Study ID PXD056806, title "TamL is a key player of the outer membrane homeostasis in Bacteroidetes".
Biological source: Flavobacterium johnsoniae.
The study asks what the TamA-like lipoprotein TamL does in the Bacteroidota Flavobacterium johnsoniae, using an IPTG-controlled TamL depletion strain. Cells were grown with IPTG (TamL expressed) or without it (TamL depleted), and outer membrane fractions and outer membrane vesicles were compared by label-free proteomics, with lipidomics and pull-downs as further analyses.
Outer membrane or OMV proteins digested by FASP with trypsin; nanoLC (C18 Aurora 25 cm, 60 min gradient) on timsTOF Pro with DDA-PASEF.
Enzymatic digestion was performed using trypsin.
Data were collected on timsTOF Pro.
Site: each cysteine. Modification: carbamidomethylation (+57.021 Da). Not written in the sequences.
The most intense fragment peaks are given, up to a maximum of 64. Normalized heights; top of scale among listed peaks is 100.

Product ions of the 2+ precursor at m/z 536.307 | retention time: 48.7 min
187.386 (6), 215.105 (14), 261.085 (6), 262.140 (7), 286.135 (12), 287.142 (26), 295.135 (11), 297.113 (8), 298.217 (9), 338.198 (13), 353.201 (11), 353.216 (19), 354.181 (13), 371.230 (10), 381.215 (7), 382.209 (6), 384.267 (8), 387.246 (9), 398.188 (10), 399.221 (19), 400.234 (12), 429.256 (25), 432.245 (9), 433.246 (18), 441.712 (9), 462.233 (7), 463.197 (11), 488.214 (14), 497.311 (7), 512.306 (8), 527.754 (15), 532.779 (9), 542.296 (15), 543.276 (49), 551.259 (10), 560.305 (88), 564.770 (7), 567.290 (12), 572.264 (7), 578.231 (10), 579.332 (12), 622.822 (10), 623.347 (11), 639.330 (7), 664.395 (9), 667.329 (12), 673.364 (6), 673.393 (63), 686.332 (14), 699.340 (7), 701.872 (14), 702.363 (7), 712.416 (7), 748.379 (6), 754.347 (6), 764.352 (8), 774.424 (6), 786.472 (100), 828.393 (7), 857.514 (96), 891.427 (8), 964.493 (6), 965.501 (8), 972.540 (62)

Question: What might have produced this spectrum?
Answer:
1) VDALIQAVDK 0.99

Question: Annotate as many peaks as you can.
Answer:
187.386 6 n/a
215.105 14 b2
261.085 6 n/a
262.140 7 y2
286.135 12 b3
287.142 26 n/a
295.135 11 n/a
297.113 8 n/a
298.217 9 n/a
338.198 13 n/a
353.201 11 n/a
353.216 19 n/a
354.181 13 n/a
371.230 10 a4
381.215 7 b4-H2O
382.209 6 n/a
384.267 8 n/a
387.246 9 n/a
398.188 10 n/a
399.221 19 b4
400.234 12 n/a
429.256 25 y8²⁺
432.245 9 y4
433.246 18 n/a
441.712 9 n/a
462.233 7 n/a
463.197 11 n/a
488.214 14 n/a
497.311 7 n/a
512.306 8 b5
527.754 15 n/a
532.779 9 n/a
542.296 15 y5-H2O
543.276 49 y5-NH3
551.259 10 n/a
560.305 88 y5
564.770 7 n/a
567.290 12 n/a
572.264 7 n/a
578.231 10 n/a
579.332 12 n/a
622.822 10 n/a
623.347 11 b6-NH3
639.330 7 n/a
664.395 9 n/a
667.329 12 n/a
673.364 6 n/a
673.393 63 y6
686.332 14 n/a
699.340 7 n/a
701.872 14 n/a
702.363 7 n/a
712.416 7 n/a
748.379 6 n/a
754.347 6 n/a
764.352 8 n/a
774.424 6 n/a
786.472 100 y7
828.393 7 n/a
857.514 96 y8
891.427 8 n/a
964.493 6 n/a
965.501 8 n/a
972.540 62 y9

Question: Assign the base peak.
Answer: At m/z 786.472 the ion is y7, which denotes the last 7 residues (LIQAVDK), charge 1+.

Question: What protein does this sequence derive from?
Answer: Bifunctional purine biosynthesis protein PurH (purH, A0A1M5GMY3), residues 439 to 448.

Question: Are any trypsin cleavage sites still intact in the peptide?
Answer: There are none.

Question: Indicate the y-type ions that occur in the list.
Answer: y2, y4, y5, y6, y7, y8 and y9.